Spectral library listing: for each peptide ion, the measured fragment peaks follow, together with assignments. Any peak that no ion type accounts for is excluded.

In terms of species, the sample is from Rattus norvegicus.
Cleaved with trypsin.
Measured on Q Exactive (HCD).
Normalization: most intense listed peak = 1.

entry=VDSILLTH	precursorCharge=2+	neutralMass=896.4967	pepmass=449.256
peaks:
156.076 (0.932) = y1
187.107 (0.451) = a2
215.102 (0.485) = b2
239.113 (0.314) = y2-H2O
257.124 (1.000) = y2
284.124 (0.166) = b3-H2O
298.139 (0.184) = internal-DSI-H2O
302.134 (0.188) = b3
314.209 (0.256) = internal-SIL
316.149 (0.146) = internal-DSI
328.223 (0.075) = internal-LLT
370.206 (0.392) = y3
429.234 (0.127) = internal-DSIL
465.283 (0.125) = y4-H2O
483.290 (0.573) = y4
596.374 (0.062) = y5
683.406 (0.244) = y6
798.437 (0.256) = y7
Est. probability: 99%

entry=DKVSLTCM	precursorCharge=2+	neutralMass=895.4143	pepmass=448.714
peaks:
150.058 (1.000) = y1
173.128 (0.058) = internal-SL-CO
177.068 (0.114) = internal-TC-CO
187.053 (0.108) = internal-TC-H2O
187.144 (0.023) = internal-LT-CO
201.123 (0.024) = internal-SL
205.064 (0.177) = internal-TC
215.140 (0.023) = internal-LT
226.118 (0.166) = b2-H2O
244.128 (0.169) = b2
253.067 (0.492) = y2
284.160 (0.031) = internal-SLT-H2O
302.170 (0.033) = internal-SLT
313.676 (0.059) = b6-H2O++
315.202 (0.025) = a3
325.186 (0.129) = b3-H2O
343.197 (0.168) = b3
401.238 (0.053) = internal-VSLT
412.217 (0.064) = b4-H2O
430.229 (0.141) = b4
515.317 (0.053) = a5
525.302 (0.064) = b5-H2O
543.313 (0.169) = b5
626.346 (0.118) = b6-H2O
644.360 (0.070) = b6
729.363 (0.024) = b7-H2O
747.371 (0.051) = b7
Est. probability: 99%

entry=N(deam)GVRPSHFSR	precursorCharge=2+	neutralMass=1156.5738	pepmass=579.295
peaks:
158.092 (0.011) = y1-NH3
173.055 (0.013) = b2
175.119 (0.135) = y1
272.123 (0.019) = b3
313.196 (0.022) = internal-GVR
365.685 (0.021) = y6++
375.185 (0.018) = b7++
428.225 (0.036) = b4
435.223 (0.035) = y7-NH3++
513.267 (0.027) = y9-NH3++
513.769 (0.029) = y9-NH3++ 13C
521.779 (1.000) = y9++
546.276 (0.025) = y4
570.284 (0.101) = precursor-H2O++
570.781 (0.187) = precursor-NH3++
730.357 (0.260) = y6
749.365 (0.032) = b7
869.437 (0.072) = y7-NH3
896.430 (0.022) = b8
Est. probability: 99%

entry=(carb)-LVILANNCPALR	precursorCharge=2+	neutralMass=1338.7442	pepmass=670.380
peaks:
157.097 (0.463) = b1
169.097 (0.011) = internal-PA
175.119 (0.132) = y1
185.165 (0.063) = internal-VI-CO
199.181 (0.085) = internal-IL-CO
213.159 (0.087) = internal-VI
227.175 (0.076) = internal-IL
228.171 (0.078) = a2
256.165 (1.000) = b2
271.176 (0.014) = y2-NH3
282.182 (0.013) = internal-PAL
288.203 (0.014) = y2
298.213 (0.014) = internal-ILA
326.243 (0.050) = internal-VIL
332.101 (0.012) = internal-NNC
341.254 (0.053) = a3
369.249 (0.486) = b3
439.266 (0.087) = y4-NH3
456.292 (0.161) = y4
482.333 (0.109) = b4
553.371 (0.012) = b5
559.302 (0.131) = y5
656.319 (0.027) = y6-NH3
673.344 (0.134) = y6
770.361 (0.081) = y7-NH3
787.387 (0.482) = y7
841.399 (0.121) = y8-NH3
858.424 (0.918) = y8
954.484 (0.120) = y9-NH3
971.508 (0.605) = y9
1067.561 (0.032) = y10-NH3
1084.590 (0.242) = y10
1183.658 (0.012) = y11
Est. probability: 90%

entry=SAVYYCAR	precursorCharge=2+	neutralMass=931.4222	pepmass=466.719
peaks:
158.092 (0.079) = y1-NH3
159.076 (0.345) = b2
175.119 (0.166) = y1
229.129 (0.043) = y2-NH3
235.144 (0.171) = internal-VY-CO
240.133 (0.053) = b3-H2O
246.156 (0.011) = y2
258.144 (0.119) = b3
263.139 (0.051) = internal-VY
267.080 (0.012) = internal-YC
299.139 (0.074) = internal-YY-CO
327.134 (0.032) = internal-YY
332.138 (0.090) = y3-NH3
338.115 (0.010) = internal-YCA
349.164 (0.110) = y3
430.143 (0.035) = internal-YYC
495.203 (0.058) = y4-NH3
512.228 (0.643) = y4
658.268 (0.053) = y5-NH3
675.284 (1.000) = y5
774.355 (0.357) = y6
Est. probability: 99%